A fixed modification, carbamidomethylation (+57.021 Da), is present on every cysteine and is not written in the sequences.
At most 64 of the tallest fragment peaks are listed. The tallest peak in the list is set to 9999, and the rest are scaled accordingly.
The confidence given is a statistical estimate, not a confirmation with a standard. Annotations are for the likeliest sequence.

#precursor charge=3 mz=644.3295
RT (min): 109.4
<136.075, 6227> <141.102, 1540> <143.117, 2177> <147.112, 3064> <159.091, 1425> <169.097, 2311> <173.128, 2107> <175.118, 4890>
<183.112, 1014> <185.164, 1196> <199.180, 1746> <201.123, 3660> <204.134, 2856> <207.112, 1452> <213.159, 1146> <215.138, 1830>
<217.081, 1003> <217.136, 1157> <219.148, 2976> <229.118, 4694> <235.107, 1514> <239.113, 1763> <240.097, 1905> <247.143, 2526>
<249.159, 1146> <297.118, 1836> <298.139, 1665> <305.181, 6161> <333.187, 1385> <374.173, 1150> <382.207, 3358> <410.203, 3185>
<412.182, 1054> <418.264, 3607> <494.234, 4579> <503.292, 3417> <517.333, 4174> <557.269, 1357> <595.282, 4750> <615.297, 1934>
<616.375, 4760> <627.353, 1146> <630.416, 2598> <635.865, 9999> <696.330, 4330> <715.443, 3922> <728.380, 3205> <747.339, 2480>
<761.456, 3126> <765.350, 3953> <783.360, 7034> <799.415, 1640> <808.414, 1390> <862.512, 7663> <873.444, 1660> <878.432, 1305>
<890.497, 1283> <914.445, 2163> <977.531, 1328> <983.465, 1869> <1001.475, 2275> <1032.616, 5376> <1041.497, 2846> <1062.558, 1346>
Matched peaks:
y3: 305.181
b2: 229.118
y5: 517.333
a2: 201.123
y4: 418.264
y7: 761.456
y1: 147.112
y2: 204.134
y6: 630.416
int(PAE): 298.139
y9: 977.531
y8: 890.497
int(EMI): 374.173
int(PAEN): 412.182
Top candidate: IDLPAENSNSEMIVITGK
Chance of being right: 0.99
Mods: none | Elemental formula: C82H139N21O30S | Intensity explained: 23% | Bond coverage: 10 of 17 | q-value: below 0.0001 | Protein match: Vigilin (HDLBP, A0A671VJ82) | Observed mass: 1929.967 Da | Residues whose order the peaks leave open: I1-D2, L3-N9
Probable second peptide in the scan: KLEDEIADSFSTTGFDR [z=3] - y1 175.118, y4 494.234, y5 595.282, b5 615.297, y6 696.330, b6 728.380, y7 783.360, b7 799.415, b8 914.445, b9 1001.475

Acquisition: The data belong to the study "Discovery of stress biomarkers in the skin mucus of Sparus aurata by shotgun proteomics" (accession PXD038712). The sample analysed here came from Sparus aurata. Sample details: material: skin mucus; treatment: hypoxia. Enzymatic digestion was performed using trypsin. Data acquired on Q Exactive.